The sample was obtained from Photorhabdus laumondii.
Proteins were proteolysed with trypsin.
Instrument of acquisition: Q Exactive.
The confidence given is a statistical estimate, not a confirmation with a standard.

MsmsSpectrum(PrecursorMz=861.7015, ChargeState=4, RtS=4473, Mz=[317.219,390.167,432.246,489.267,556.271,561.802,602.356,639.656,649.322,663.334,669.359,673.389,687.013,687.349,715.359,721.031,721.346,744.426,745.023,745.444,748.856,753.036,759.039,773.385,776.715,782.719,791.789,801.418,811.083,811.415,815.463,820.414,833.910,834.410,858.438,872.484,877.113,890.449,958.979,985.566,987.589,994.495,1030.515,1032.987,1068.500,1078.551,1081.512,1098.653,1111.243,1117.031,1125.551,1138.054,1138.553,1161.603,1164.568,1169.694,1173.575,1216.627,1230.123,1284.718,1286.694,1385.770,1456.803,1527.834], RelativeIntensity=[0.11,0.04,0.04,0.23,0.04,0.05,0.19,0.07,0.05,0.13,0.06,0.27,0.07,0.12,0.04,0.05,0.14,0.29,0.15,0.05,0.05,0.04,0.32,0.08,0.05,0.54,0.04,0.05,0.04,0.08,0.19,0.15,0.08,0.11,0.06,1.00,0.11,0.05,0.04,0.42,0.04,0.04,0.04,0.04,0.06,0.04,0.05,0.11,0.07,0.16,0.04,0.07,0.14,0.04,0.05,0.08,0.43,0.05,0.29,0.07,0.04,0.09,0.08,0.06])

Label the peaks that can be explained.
{"y3": 317.219, "y4": 432.246, "y5": 489.267, "y6": 602.356, "y7": 673.389, "y8": 744.426, "y9": 815.463, "y10": 872.484, "y12": 1098.653, "y13": 1169.694, "y14": 1284.718, "y15": 1385.770, "y16": 1456.803, "y17": 1527.834, "y25^2": 1161.603, "y33^3": 1078.551, "b7": 801.418, "b10^2": 561.802, "b14^2": 748.856, "b16^2": 833.910, "b17^2": 890.449, "b18^2": 958.979, "b18^3": 639.656, "b19^2": 994.495, "b19^3": 663.334, "b20^3": 687.013, "b22^2": 1138.054, "b22^3": 759.039, "b23^2": 1173.575, "b23^3": 782.719, "b24^2": 1230.123, "b24^3": 820.414, "b26^3": 877.113, "b23-H2O^2": 1164.568, "internal-PYE": 390.167, "b20^3 isotope": 687.349, "b16^2 isotope": 834.410, "b22^2 isotope": 1138.553}

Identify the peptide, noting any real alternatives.
IPYEQGLLAHSDGDVALHAATDALLGAAALGDIGK (99%)

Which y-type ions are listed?
y3, y4, y5, y6, y7, y8, y9, y10, y12, y13, y14, y15, y16, y17, y25 and y33.

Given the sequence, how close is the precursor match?
The calculated value is m/z 861.7006, and the resulting error is +1.1 ppm.

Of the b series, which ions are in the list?
b7, b10, b14, b16, b17, b18, b19, b20, b22, b23, b24 and b26.